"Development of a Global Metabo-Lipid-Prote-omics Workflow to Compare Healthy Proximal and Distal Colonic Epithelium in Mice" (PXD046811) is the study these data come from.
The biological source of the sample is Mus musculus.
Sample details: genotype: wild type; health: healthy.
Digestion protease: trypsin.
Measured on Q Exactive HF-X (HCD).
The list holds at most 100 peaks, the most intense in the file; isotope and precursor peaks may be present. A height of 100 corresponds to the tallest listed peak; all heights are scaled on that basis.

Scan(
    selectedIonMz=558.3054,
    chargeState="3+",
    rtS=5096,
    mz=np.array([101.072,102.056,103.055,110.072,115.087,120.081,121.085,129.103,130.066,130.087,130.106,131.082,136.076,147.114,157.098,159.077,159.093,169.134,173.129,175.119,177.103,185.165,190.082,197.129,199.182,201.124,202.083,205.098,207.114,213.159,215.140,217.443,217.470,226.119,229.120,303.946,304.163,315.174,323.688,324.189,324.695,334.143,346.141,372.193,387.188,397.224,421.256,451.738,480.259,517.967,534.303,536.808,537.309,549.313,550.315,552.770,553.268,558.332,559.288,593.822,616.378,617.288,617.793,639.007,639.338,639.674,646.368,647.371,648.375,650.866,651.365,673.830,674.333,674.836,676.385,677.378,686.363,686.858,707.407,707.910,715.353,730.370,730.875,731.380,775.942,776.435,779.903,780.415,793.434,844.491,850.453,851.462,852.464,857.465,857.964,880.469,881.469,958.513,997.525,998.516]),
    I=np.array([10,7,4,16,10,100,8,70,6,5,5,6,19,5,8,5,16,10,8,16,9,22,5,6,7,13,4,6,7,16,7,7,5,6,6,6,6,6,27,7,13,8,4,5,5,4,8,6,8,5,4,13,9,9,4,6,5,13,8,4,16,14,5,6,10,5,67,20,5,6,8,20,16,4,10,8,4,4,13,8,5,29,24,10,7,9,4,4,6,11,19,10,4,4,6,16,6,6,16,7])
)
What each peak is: imm F = 120.081 | y5 = 646.368 | y5²⁺ = 323.688 | y5 isotope = 647.371 | y7 = 850.453 | y8 = 997.525 | y1 = 175.119 | b8 = 880.469 | imm H = 110.072 | y7 isotope = 851.462 | b6 = 676.385 | imm Q = 101.072 | y4 = 549.313 | y3 = 421.256 | b4 = 480.259 | imm F isotope = 121.085 | y5²⁺ isotope = 324.189 | y5-NH3²⁺ = 315.174 | y6 = 793.434 | b8 isotope = 881.469 | y5 2nd isotope = 648.375 | y4 isotope = 550.315 | y6²⁺ = 397.224 | y7 2nd isotope = 852.464
Top hit: KHVDPVFGFPQFVR
Posterior probability: 0.99
Modifications: none
Chemical formula: C81H117N21O18
Theoretical neutral mass: 1671.8885 Da
Protein: Ribonuclease H2 subunit A (Rnaseh2a, Q9CWY8)
Residues: 223-236